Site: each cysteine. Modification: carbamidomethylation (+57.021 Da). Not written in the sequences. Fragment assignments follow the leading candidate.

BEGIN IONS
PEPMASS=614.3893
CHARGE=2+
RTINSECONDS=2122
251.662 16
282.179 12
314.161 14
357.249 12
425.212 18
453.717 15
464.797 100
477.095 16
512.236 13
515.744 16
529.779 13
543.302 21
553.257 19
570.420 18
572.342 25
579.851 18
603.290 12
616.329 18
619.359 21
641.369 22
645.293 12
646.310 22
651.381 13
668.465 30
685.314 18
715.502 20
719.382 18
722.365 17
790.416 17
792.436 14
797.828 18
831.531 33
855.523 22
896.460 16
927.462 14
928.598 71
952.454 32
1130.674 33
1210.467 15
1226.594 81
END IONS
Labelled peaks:
357.249: y3 +PLK
668.465: y6 +VIV
831.531: y7 +Y
464.797: y8 2+ +P
282.179: b3-H2O
641.369: b6-H2O
572.342: int. PYVIV
Likeliest peptide: LSVPYVIVPLK - probable
PTMs: none | Calculated monoisotopic mass: 1226.7638 Da | Precursor error: +0.2 ppm | Bond coverage: 4 of 10 | Neutral mass: 1226.764 Da | Specificity: one end was not made by the enzyme | Stretches of unproven order: L1-V3, V6-V8, P9-K11

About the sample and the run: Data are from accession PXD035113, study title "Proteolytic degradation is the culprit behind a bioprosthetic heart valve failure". The sample analysed here came from Homo sapiens. Cleavage enzyme: trypsin. Note that the instrument was maXis.